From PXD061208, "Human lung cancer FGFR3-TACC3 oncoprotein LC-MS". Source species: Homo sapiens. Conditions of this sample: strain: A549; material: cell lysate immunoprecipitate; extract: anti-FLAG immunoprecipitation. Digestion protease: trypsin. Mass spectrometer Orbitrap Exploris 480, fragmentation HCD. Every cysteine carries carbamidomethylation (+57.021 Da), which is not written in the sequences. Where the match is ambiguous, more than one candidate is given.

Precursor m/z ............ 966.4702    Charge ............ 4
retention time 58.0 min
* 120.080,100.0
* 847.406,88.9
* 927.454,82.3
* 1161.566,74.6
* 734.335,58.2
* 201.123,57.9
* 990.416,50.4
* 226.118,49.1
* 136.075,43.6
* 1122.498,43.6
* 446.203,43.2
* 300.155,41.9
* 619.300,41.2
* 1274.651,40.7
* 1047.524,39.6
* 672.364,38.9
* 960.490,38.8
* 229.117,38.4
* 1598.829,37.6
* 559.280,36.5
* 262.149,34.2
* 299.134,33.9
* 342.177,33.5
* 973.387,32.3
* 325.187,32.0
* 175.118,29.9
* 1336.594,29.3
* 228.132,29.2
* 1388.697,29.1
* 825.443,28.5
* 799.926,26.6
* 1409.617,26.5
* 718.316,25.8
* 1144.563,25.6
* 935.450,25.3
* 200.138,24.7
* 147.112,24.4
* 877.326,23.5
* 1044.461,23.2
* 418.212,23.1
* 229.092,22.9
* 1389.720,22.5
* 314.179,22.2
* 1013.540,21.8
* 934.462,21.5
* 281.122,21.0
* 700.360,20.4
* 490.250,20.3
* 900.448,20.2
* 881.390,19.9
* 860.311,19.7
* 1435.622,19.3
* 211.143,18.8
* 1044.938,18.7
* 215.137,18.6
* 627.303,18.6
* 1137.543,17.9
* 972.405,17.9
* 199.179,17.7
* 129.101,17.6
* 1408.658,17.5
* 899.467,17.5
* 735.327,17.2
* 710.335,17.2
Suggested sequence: VNSDCDSVLPSNFLLGGNIFDPLNLNSLLDEEVSR (prob. 90%)
Formula: C167H264N44O59S
Calculated monoisotopic mass: 3861.8731 Da
Mass error: -5.5 ppm
Cleavages seen: 14 of 34
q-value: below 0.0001
Source protein: 7SK snRNA methylphosphate capping enzyme (MEPCE, Q7L2J0)
Neutral mass: 3861.852 Da
Order not shown by the fragments: V1-V8, P10-F13, L14-D21, P22-L23, E31-V33
What each peak is:
m/z 120.080: Imm-F
m/z 847.406: y7
m/z 1161.566: y10
m/z 734.335: y6
m/z 990.416: b9
m/z 446.203: int(PSNF)
m/z 619.300: y5
m/z 1274.651: y11
m/z 1047.524: y9
m/z 672.364: int(PSNFLL)
m/z 960.490: y8
m/z 1598.829: y14
m/z 559.280: int(PSNFL)
m/z 262.149: y2
m/z 299.134: int(PSN)
m/z 342.177: int(NLN)
m/z 973.387: b9-17
m/z 325.187: int(PLN)
m/z 175.118: y1
m/z 228.132: int(LGG)
m/z 1388.697: y12
m/z 799.926: y14(2+)
m/z 877.326: b8
m/z 229.092: int(GGN)
m/z 281.122: int(PSN-18)
m/z 860.311: b8-17
m/z 1435.622: b13
m/z 972.405: b9-18